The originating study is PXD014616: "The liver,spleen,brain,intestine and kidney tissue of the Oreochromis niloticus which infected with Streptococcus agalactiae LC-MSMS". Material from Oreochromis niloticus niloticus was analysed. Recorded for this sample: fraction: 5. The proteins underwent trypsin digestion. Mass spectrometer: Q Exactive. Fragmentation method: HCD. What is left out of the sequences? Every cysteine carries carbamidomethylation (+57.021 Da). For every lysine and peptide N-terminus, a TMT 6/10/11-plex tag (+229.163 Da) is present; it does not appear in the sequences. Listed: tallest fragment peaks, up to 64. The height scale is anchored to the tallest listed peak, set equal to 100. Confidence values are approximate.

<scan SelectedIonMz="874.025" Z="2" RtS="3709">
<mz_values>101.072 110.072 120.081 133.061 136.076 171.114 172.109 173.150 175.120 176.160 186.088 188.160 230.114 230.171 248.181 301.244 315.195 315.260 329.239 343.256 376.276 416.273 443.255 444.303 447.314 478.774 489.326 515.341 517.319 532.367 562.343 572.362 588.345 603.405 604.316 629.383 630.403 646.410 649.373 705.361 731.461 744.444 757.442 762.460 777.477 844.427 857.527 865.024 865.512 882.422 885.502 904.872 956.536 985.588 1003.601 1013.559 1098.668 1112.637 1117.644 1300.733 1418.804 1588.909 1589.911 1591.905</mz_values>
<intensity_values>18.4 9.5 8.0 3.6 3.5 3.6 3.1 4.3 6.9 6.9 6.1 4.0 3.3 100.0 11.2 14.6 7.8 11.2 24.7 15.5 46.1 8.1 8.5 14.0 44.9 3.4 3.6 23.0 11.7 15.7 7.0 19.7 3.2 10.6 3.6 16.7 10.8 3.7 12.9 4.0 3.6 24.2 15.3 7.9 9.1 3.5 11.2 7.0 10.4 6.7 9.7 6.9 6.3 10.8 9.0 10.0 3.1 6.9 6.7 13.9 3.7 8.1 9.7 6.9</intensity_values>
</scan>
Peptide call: VSTLNIQLSDAK
Conf.: 99%
Modifications: only the fixed ones
Bonds covered: 11 of 11
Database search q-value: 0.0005
Protein's organism: Oreochromis niloticus
Precursor neutral mass: 1746.035 Da
Cleavage: one end was not made by the enzyme
Order not shown by the fragments: none
Interpreted peaks: 101.072 -> immonium Q, 230.171 -> whole tag, 301.244 -> a1, 329.239 -> b1, 376.276 -> y1, 416.273 -> b2, 447.314 -> y2, 489.326 -> a3, 517.319 -> b3, 562.343 -> y3, 630.403 -> b4, 649.373 -> y4, 744.444 -> b5, 762.460 -> y5, 857.527 -> b6, 865.024 -> prec-H2O 2+, 865.512 -> prec-NH3 2+, 985.588 -> b7, 1003.601 -> y7, 1098.668 -> b8, 1117.644 -> y8, 1300.733 -> b10, 1418.804 -> y11